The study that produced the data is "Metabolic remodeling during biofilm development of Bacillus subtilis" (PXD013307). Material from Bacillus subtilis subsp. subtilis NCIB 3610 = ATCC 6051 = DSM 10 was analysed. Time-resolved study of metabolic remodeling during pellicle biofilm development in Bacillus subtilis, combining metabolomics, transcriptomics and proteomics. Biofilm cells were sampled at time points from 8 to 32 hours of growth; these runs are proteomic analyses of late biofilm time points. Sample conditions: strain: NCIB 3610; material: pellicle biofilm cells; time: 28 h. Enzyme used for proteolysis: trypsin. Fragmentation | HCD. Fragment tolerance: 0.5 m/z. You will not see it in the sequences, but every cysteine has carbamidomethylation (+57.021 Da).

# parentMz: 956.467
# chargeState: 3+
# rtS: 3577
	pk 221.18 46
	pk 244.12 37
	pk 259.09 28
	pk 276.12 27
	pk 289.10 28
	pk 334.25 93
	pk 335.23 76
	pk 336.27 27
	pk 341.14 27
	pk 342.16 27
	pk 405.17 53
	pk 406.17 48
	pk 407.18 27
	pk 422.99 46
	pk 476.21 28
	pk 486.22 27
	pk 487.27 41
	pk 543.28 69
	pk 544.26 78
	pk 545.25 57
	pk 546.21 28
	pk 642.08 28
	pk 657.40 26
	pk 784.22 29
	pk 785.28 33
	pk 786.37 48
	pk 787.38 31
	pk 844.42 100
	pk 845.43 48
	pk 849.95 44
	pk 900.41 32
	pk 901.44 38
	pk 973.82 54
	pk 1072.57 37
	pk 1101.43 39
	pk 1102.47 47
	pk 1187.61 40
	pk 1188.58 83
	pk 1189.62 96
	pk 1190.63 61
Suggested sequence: EFGEDQVFDFSLGNPIVEPPEAFKR
Assignment confidence: good, 90%
Next best: -
Modifications: none
Chemical formula: C132H191N31O41
Theoretical neutral mass: 2866.3814 Da
Intensity explained: 30%
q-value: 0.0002
From protein: Putative aspartate aminotransferase YhdR (yhdR, O07587)
Position in protein: 33-57
Organism: Bacillus subtilis
Observed mass: 2866.379 Da
Residues the ladder does not order: E1-G3, E4-D9, F10-S11, L12-N14, P15-I16, P19-R25
Fragment assignments:
mz,ion
259.09,b2-H2O
334.25,b3
422.99,y7^2+
487.27,y8^2+
642.08,y11^2+
784.22,y14^2+
844.42,y7
845.43,y7 isotope
901.44,y16^2+
973.82,y8
1072.57,y9